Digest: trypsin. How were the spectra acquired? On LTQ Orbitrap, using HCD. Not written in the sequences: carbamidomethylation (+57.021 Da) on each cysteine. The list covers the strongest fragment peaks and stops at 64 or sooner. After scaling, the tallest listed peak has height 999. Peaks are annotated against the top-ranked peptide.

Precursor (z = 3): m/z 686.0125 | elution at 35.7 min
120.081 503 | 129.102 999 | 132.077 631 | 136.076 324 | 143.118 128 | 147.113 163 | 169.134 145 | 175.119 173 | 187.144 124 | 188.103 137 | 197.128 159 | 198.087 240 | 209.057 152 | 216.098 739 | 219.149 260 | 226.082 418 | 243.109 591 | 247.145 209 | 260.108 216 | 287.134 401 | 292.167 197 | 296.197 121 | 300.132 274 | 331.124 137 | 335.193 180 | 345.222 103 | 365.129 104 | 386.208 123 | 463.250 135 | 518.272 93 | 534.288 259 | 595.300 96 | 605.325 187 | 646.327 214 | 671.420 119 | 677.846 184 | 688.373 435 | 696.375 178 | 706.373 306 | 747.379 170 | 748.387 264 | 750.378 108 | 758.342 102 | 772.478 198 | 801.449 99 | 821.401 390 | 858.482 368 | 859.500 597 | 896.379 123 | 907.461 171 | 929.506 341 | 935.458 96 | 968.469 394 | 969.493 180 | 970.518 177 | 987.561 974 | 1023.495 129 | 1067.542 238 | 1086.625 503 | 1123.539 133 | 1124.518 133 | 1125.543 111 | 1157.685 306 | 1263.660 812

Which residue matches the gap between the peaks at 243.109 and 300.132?
The spacing of 57.023 matches glycine (G), whose residue mass is 57.021.

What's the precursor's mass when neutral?
First m/z − 1.00728, then × 3: 2055.016 Da.

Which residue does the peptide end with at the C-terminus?
Residue: lysine (K).

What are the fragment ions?
y1 147.113
y3 335.193
y4 463.250
y5 534.288
y6 605.325
y7 706.373
y8 821.401
y9 968.469
y10 1067.542
y12 1263.660
y13++ 696.375
y17++ 907.461
b2 243.109
b3 300.132
y1-H2O 129.102
b2-NH3 226.082
internal GMA 260.108
internal PVV 296.197
imm(F) 120.081
imm(Y) 136.076

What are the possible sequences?
NQGMAYKPVVFDTAAQTSK, probability 0.99

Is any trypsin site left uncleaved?
The peptide contains none.